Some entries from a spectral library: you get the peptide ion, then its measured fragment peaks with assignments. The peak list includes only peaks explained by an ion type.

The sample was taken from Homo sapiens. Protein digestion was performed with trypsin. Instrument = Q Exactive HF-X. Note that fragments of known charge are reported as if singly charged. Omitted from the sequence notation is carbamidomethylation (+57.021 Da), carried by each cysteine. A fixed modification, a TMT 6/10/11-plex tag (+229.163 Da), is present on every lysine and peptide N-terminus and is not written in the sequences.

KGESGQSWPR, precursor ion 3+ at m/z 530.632
112.087 5 immonium R-17
158.093 5 y1-17
159.092 33 immonium W
175.119 14 y1
230.171 21 tag ion
255.146 24 y2-17
272.172 12 y2
273.119 2 internal SGQ
294.218 2 b1(2+)
322.729 2 b2(2+)
458.252 4 y3
545.284 4 y4
559.435 7 a1
730.366 3 y6
745.499 9 a3
773.494 10 b3
817.396 8 y7
832.530 4 a4
860.525 4 b4
917.548 9 b5
946.441 2 y8
1003.462 9 y9
1017.612 19 a6
1045.607 32 b6
1104.644 16 a7
1114.628 13 b7-18
1132.639 32 b7
1290.724 11 a8
1318.719 3 b8
1589.884 100 prec
ID confidence: 0.99